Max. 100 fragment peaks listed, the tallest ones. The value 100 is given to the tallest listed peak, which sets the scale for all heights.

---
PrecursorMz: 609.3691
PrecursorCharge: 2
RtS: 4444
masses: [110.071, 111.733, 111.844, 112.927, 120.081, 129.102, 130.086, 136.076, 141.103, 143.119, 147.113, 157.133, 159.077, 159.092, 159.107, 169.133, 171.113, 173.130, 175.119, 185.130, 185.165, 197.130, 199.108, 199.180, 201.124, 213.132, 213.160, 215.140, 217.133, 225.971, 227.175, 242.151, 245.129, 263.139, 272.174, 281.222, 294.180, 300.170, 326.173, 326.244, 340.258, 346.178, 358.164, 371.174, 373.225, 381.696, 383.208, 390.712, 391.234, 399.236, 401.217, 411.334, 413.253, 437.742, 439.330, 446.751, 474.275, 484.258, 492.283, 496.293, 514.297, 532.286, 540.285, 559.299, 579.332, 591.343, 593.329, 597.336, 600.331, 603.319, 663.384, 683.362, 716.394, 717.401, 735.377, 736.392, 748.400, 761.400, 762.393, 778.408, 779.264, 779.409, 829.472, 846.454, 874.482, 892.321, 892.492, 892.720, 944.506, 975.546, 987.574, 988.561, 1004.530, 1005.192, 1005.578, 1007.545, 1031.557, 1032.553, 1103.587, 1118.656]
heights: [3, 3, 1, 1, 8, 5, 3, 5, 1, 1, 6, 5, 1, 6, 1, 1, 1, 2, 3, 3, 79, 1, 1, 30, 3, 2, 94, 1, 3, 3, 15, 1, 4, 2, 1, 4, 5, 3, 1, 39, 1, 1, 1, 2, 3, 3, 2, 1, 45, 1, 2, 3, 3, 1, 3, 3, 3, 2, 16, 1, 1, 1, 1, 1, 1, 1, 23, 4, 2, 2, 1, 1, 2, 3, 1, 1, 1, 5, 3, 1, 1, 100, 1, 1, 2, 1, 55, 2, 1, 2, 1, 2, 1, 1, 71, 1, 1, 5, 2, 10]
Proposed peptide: VLLIWTTPFK - high
Mods: none
Monoisotopic mass: 1216.7220 Da
Intensity explained: 86%
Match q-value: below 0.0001
Measured neutral mass: 1216.724 Da
Residues whose order the peaks leave open: none
Peak identities: 120.081 imm(F) | 129.102 y1-H2O | 130.086 y1-NH3 | 147.113 y1 | 159.092 imm(W) | 171.113 int(TP-CO) | 185.165 a2 | 199.108 int(TP) | 199.180 int(LL-CO) | 213.160 b2 | 217.133 int(PF-CO) | 227.175 int(LL) | 245.129 int(PF) | 272.174 int(IW-CO) | 294.180 y2 | 300.170 int(IW) | 326.244 b3 | 340.258 int(LLI) | 346.178 int(TPF) | 373.225 y3-H2O | 381.696 y6-NH3++ | 383.208 int(IWT-H2O) | 391.234 y3 | 401.217 int(IWT) | 411.334 a4 | 413.253 int(LIW) | 437.742 y7-H2O++ | 439.330 b4 | 446.751 y7++ | 474.275 y4-H2O | 492.283 y4 | 593.329 y5 | 761.400 y6-H2O | 779.409 y6 | 874.482 y7-H2O | 892.492 y7 | 987.574 y8-H2O | 1005.578 y8 | 1118.656 y9

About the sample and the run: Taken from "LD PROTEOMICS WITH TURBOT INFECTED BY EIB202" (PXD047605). Sample species: Scophthalmus maximus. The sample: material: liver lipid droplets; time: 48 hours post-injection; treatment: PBS injection (control). Digestion protease: trypsin. Spectra were recorded on Q Exactive HF using HCD fragmentation.